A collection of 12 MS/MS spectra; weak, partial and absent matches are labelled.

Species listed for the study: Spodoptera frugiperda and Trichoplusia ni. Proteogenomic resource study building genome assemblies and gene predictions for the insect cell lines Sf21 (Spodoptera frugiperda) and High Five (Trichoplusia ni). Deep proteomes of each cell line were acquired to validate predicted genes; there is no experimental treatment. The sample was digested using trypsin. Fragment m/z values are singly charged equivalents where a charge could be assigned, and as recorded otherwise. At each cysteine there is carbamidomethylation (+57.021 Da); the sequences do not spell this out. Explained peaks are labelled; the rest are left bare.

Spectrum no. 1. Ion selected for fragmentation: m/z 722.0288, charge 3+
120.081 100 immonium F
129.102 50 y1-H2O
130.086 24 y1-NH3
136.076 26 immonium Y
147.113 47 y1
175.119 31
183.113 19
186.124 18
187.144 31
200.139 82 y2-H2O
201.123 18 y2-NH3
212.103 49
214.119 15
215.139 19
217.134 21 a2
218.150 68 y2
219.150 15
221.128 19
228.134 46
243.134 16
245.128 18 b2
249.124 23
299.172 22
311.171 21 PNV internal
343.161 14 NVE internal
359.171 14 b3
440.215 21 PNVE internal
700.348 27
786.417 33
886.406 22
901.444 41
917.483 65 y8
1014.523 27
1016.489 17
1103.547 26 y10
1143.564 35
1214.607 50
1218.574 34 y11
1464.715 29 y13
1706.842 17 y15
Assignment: FPNVELFVDGEPYRAPDAK
Certainty: almost certain, 99%
Monoisotopic mass: 2163.0637 Da
Backbone bonds with an ion: 9 of 18
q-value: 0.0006
Order taken from the database: F1-P2, E5-L6, F7-V8, G10-E11, P12-D17

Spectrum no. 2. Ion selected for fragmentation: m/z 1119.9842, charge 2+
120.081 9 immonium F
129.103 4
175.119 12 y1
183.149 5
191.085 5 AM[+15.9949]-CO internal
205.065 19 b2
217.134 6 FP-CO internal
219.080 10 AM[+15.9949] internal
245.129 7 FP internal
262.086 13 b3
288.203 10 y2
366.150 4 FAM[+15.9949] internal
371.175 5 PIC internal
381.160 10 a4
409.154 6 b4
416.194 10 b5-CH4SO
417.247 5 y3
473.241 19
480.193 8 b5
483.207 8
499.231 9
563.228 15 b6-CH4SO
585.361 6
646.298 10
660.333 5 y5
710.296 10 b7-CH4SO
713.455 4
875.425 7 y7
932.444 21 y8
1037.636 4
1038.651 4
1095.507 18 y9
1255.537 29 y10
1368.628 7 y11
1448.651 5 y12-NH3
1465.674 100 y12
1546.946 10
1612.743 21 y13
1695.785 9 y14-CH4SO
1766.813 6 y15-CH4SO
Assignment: M[+15.9949]GGFAM[+15.9949]FPICYGSQNEELR
Certainty: almost certain, 99%
Monoisotopic mass: 2237.9544 Da
Backbone bonds with an ion: 15 of 18
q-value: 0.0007
Order taken from the database: M1-G2, S13-Q14, N15-E16

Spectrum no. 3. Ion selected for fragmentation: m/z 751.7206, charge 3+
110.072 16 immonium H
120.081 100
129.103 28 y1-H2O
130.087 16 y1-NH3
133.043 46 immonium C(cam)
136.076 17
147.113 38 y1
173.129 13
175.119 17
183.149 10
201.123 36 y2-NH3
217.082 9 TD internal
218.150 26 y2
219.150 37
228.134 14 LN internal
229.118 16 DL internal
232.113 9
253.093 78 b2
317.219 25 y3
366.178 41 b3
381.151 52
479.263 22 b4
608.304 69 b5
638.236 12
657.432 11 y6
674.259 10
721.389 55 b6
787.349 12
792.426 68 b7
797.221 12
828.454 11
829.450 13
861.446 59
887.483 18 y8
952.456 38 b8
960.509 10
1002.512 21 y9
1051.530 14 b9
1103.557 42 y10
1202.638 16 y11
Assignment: DHILEIACVVTDDDLNIVAK
Certainty: almost certain, 99%
Monoisotopic mass: 2252.1358 Da
Backbone bonds with an ion: 15 of 19
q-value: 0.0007
Order taken from the database: D1-H2, L15-I17

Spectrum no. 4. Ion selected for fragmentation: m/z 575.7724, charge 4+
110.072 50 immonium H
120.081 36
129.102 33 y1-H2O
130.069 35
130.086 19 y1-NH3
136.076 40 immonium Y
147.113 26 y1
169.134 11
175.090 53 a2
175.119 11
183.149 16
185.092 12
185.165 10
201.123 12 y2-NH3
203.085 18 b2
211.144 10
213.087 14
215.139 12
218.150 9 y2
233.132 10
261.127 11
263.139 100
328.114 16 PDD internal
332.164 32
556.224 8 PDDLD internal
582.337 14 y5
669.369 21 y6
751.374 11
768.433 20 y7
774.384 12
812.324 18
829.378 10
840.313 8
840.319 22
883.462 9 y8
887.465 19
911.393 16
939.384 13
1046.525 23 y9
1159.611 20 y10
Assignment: MAPDDLDM[+15.9949]HVIYDVSHNIAK
Certainty: highly likely, 85%
Could also be: something else (less likely, 15%)
Monoisotopic mass: 2299.0613 Da
Backbone bonds with an ion: 9 of 19
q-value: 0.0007
Order taken from the database: M1-A2, P3-V10, H16-I18

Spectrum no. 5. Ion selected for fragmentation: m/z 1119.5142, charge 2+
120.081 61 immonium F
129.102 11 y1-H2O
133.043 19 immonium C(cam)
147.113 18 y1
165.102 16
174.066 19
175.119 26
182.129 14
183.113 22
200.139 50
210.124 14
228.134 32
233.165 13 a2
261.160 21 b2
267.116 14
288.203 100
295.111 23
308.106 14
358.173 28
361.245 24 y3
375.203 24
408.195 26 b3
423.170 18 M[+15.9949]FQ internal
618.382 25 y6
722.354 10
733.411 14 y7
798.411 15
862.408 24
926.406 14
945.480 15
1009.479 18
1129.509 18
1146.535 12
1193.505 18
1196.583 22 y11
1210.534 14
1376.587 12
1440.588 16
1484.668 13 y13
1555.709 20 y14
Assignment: LFM[+15.9949]FQACQGDQYDSGITLK
Certainty: almost certain, 99%
Monoisotopic mass: 2237.0133 Da
Backbone bonds with an ion: 9 of 18
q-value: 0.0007
Order taken from the database: L1-F2, F4-Q5, C7-Q8, G9-Y12, S14-I16, T17-L18

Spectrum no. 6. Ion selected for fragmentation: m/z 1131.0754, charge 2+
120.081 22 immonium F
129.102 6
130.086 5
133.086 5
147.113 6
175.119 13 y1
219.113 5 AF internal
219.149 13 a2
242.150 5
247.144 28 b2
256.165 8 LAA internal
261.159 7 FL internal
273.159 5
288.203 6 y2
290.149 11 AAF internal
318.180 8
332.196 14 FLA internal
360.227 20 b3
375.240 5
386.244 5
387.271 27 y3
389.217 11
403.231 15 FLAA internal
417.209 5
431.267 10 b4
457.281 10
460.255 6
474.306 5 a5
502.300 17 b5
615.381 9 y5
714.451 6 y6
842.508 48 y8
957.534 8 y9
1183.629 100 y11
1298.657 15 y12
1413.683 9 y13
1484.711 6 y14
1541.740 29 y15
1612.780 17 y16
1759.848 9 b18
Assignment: VFLAAFAGADDPEDGAVLDVLR
Certainty: almost certain, 99%
Monoisotopic mass: 2260.1376 Da
Backbone bonds with an ion: 18 of 21
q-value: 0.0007
Order taken from the database: V1-F2, P12-E13, G15-A16

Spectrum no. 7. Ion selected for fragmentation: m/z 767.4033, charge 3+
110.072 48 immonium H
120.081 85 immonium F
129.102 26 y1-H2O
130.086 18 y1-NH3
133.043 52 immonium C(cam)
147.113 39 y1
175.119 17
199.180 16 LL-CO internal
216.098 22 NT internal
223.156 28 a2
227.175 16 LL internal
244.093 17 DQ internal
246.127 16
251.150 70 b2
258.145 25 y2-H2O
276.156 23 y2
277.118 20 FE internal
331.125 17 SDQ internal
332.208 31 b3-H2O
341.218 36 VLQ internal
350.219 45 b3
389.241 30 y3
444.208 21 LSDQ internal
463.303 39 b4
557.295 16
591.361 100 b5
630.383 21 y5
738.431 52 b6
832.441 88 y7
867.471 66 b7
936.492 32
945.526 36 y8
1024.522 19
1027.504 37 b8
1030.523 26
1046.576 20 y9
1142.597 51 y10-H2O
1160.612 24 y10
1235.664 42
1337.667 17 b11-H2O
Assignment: HLVLQFECLNTLSDQLLEK
Certainty: almost certain, 99%
Monoisotopic mass: 2299.1882 Da
Backbone bonds with an ion: 15 of 18
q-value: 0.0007
Order taken from the database: H1-L2, S13-D14, Q15-L16

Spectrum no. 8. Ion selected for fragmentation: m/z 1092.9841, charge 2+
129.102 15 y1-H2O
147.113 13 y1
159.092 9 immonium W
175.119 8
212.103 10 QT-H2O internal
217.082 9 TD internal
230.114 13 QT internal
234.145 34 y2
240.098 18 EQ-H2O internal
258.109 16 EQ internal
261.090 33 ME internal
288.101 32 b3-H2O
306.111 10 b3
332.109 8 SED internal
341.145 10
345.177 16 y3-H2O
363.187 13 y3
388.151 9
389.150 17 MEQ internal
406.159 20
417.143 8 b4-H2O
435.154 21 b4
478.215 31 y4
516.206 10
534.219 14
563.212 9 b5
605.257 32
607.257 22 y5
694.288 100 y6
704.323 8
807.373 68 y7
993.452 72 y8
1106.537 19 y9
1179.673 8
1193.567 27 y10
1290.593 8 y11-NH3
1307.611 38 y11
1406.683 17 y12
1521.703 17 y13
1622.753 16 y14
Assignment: SSMEQTDVNSLWLSEDESK
Certainty: almost certain, 99%
Monoisotopic mass: 2183.9529 Da
Backbone bonds with an ion: 16 of 18
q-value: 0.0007
Order taken from the database: S1-M3

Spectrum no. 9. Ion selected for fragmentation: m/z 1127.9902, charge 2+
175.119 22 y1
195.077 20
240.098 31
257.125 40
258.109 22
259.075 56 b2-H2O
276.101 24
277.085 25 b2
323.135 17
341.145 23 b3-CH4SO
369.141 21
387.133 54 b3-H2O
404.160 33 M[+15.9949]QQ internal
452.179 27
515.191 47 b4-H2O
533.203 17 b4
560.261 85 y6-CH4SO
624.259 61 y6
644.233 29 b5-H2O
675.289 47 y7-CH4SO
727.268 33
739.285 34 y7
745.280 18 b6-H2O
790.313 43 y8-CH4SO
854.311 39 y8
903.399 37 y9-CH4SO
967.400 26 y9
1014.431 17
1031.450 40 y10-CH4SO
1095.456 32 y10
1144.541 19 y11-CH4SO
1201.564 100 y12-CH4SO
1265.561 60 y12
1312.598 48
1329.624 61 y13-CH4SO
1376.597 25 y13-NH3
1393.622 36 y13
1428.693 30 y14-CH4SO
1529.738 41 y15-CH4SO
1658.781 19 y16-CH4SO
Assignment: EM[+15.9949]QQETVQGLQIDDGGGMM[+15.9949]R
Certainty: about even, 50%
Could also be: EM[+15.9949]QQETVQGLQIDDGGGM[+15.9949]MR (about even, 50%)
These differ only in where the modification sits.

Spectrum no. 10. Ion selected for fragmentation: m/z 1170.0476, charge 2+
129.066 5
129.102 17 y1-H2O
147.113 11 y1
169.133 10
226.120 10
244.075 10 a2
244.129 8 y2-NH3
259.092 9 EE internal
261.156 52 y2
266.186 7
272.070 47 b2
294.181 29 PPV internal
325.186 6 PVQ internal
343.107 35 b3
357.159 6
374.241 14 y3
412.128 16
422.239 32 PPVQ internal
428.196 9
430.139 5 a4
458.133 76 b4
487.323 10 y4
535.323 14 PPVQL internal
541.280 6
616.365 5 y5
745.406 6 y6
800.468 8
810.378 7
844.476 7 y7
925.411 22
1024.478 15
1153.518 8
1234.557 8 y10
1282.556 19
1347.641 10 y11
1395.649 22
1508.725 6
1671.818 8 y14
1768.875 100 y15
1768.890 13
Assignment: [-17.0265]-QCADLPPVQLCDDVEELINK
Certainty: almost certain, 99%
Monoisotopic mass: 2338.0821 Da
Backbone bonds with an ion: 14 of 19
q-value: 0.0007
Order taken from the database: Q1-C2, P7-Q9, C11-D13

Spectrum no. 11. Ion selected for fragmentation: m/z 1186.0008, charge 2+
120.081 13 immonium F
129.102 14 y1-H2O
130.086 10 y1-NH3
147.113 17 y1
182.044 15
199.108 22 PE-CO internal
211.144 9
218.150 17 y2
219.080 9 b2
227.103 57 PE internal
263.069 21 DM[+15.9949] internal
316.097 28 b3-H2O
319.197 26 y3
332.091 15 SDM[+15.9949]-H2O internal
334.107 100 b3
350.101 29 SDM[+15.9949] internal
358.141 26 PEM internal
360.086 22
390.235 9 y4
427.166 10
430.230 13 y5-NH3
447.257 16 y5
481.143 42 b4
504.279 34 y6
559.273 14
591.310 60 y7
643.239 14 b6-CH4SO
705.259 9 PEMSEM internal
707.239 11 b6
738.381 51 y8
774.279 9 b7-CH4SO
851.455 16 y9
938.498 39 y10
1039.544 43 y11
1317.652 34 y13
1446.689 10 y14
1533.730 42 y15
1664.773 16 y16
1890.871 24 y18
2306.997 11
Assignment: MSDM[+15.9949]PEMSEMFTSLFSGGATAK
Certainty: more likely than not, 75%
Could also be: M[+15.9949]SDMPEMSEMFTSLFSGGATAK (less likely, 20%)
These differ only in where the modification sits.

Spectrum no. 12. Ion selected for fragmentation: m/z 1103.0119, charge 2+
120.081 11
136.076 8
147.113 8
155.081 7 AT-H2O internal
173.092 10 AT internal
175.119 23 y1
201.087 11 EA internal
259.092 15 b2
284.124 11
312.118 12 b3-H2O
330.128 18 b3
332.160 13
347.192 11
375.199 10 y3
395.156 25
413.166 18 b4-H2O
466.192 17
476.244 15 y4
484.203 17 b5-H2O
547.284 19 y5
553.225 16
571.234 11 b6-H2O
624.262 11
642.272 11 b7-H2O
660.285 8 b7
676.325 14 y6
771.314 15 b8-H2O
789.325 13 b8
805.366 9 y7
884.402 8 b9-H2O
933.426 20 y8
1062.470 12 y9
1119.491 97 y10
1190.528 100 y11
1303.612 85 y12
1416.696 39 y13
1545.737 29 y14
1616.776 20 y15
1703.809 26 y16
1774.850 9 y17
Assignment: EEATASAEIIAGEQEEATAER
Certainty: almost certain, 99%
Monoisotopic mass: 2204.0081 Da
Backbone bonds with an ion: 18 of 20
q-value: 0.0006
Order taken from the database: A19-E20